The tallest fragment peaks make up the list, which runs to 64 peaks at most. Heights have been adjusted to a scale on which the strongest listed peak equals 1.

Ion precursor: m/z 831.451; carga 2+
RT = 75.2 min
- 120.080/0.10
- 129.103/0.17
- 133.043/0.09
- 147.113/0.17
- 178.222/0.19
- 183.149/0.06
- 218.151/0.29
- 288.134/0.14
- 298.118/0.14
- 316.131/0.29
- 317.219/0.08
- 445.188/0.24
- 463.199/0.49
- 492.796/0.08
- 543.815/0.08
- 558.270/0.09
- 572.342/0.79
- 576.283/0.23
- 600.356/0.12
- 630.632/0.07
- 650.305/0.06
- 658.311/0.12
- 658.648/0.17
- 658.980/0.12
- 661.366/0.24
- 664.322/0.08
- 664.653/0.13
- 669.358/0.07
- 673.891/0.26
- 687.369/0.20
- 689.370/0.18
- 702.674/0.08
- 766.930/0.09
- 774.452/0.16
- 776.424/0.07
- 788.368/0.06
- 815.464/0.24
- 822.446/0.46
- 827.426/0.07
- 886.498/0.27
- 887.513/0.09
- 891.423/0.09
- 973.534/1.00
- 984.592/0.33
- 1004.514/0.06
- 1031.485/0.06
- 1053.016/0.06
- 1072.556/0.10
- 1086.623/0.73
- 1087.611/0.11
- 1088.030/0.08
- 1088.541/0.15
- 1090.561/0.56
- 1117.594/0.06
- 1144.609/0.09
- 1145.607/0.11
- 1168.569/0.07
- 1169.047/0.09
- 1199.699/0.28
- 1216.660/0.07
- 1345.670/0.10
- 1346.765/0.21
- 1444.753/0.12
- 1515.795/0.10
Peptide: EWFLLSAKDPSAVAK
Assignment confidence: high, 99%
Modifications: none
Calculated mass: 1660.8825 Da
Share of listed intensity explained: 71%
Observed mass: 1660.887 Da
Residues whose order the peaks leave open: P10-A12
Annotated peaks: [(120.08, "imm(F)"), (129.10, "y_1-H2O"), (147.11, "y_1"), (218.15, "y_2"), (288.13, "a_2"), (298.12, "b_2-H2O"), (316.13, "b_2"), (317.22, "y_3"), (445.19, "b_3-H2O"), (463.20, "b_3"), (543.82, "y_11^2"), (558.27, "b_4-H2O"), (572.34, "y_6"), (576.28, "b_4"), (600.36, "y_12^2"), (669.36, "y_7-H2O"), (673.89, "y_13^2"), (687.37, "y_7"), (689.37, "b_5"), (766.93, "y_14^2"), (815.46, "y_8"), (822.45, "parent-H2O^2"), (886.50, "y_9"), (973.53, "y_10"), (1072.56, "b_9-H2O"), (1086.62, "y_11"), (1090.56, "b_9"), (1199.70, "y_12"), (1345.67, "b_12"), (1346.77, "y_13"), (1444.75, "b_13"), (1515.80, "b_14")]

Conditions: The protein sample was treated with trypsin for digestion. Run on Orbitrap Fusion Lumos, fragmented with HCD.